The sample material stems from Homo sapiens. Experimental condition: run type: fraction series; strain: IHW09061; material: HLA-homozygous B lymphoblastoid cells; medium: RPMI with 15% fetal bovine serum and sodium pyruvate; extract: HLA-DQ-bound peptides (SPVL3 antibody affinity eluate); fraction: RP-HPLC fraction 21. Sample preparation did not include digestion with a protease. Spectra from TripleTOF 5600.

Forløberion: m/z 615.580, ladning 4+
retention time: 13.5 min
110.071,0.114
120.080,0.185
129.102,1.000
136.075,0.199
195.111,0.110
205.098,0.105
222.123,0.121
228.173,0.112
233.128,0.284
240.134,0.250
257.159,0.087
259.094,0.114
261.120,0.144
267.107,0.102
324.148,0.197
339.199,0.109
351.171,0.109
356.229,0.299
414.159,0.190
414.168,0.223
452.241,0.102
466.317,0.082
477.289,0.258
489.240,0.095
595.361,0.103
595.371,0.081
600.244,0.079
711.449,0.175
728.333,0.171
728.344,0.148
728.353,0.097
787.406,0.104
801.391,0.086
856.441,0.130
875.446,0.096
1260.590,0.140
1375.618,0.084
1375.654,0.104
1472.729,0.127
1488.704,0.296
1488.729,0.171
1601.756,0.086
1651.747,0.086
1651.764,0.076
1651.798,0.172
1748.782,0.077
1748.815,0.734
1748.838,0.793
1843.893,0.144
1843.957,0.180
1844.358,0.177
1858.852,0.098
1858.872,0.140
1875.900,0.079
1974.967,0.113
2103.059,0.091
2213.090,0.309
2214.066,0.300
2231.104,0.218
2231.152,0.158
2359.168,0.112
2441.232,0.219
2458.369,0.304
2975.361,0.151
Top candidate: VKQKVQPYLDEFQKKWHEE
Conf.: 99%
Modified residues: none | Elemental formula: C114H171N29O32 | Theoretical neutral mass: 2458.2645 Da | Bond coverage: 12 of 18 | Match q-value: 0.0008 | Measured neutral mass: 2458.291 Da
Peak assignments: imm. H at 110.071 | imm. F at 120.080 | imm. Y at 136.075 | b2 at 228.173 | y2-H2O at 259.094 | b3-NH3 at 339.199 | b3 at 356.229 | y3 at 414.159 | int. KWH at 452.241 | b4-H2O at 466.317 | b8-H2O++ at 477.289 | int. PYLD at 489.240 | y4 at 600.244 | b6 at 711.449 | y5 at 728.333 | y18+++ at 787.406 | y6 at 856.441 | y9 at 1260.590 | y10 at 1375.618 | y11 at 1488.704 | y12 at 1651.764 | y13 at 1748.838 | y14-H2O at 1858.872 | y17-H2O at 2214.066